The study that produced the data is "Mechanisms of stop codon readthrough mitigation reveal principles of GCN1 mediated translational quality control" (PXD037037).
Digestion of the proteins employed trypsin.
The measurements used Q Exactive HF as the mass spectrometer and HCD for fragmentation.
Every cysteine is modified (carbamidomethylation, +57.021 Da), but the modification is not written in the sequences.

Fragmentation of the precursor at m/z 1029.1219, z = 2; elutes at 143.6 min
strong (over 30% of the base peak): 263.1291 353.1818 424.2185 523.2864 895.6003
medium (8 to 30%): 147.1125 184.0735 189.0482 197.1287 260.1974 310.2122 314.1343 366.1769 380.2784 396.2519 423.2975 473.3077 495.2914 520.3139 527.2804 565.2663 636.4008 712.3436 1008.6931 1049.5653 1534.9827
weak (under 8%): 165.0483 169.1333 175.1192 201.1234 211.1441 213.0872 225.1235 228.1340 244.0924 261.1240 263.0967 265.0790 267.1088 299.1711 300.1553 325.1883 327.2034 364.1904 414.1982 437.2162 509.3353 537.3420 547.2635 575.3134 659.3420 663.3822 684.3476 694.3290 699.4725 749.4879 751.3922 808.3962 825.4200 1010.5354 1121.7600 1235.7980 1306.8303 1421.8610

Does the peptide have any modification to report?
Yes. Modification entry: cyclisation to pyroglutamate on the N-terminus.

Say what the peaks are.
mz,ion
147.1125,y1
197.1287,a2
211.1441,int LP
225.1235,b2
228.1340,int NL
260.1974,y2
299.1711,int QAV
300.1553,int LDA
310.2122,int LPV
325.1883,a3
327.2034,int INV
353.1818,b3
414.1982,int LDAN
423.2975,int LLPV
424.2185,b4
473.3077,y4
495.2914,a5
523.2864,b5
537.3420,int PVLIN
699.4725,y6
751.3922,b7
895.6003,y8
1008.6931,y9
1049.5653,b10
1121.7600,y10
1235.7980,y11
1306.8303,y12
1421.8610,y13
1534.9827,y14

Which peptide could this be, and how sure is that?
* [-17.0265]-QIQAVLDANLLPVLINVLK - 99%

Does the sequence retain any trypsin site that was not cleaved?
None.

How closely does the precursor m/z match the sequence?
Since the calculated m/z is 1029.1221, the error works out to -0.2 ppm.

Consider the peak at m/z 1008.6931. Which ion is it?
m/z 1008.6931 corresponds to y9, i.e. the last 9 residues (LPVLINVLK), charge 1+.